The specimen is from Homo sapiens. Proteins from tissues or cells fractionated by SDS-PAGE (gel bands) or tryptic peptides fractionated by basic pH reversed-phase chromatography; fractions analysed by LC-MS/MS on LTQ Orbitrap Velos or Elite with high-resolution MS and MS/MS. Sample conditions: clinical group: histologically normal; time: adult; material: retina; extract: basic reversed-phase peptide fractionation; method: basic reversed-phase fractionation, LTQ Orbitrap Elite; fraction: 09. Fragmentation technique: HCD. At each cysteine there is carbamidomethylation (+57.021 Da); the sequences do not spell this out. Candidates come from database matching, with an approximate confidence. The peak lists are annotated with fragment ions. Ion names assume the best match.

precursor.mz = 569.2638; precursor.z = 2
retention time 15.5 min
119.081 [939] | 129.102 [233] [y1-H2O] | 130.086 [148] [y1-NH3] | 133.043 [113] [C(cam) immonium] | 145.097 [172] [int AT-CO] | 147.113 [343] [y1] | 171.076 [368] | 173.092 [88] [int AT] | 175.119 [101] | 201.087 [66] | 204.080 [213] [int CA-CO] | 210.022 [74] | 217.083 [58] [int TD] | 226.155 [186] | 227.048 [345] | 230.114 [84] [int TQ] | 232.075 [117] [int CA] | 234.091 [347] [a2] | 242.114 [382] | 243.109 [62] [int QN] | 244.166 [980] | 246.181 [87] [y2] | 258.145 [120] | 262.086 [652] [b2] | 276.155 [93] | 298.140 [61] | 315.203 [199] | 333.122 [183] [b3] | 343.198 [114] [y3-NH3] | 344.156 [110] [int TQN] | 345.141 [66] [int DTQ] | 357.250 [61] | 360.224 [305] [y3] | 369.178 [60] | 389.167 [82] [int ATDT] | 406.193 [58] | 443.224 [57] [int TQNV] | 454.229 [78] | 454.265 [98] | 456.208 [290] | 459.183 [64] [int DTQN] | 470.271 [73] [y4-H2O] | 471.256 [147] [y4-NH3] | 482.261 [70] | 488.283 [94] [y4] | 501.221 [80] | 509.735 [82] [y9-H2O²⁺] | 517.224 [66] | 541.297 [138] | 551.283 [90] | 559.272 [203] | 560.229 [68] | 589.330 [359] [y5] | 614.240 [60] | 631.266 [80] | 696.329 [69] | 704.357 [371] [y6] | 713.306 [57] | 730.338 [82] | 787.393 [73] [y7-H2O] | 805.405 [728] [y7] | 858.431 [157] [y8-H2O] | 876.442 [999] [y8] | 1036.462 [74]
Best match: TCATDTQNVK (99%)
Modifications: only the fixed ones; Chemical formula: C44H76N14O19S; Error: -0.1 ppm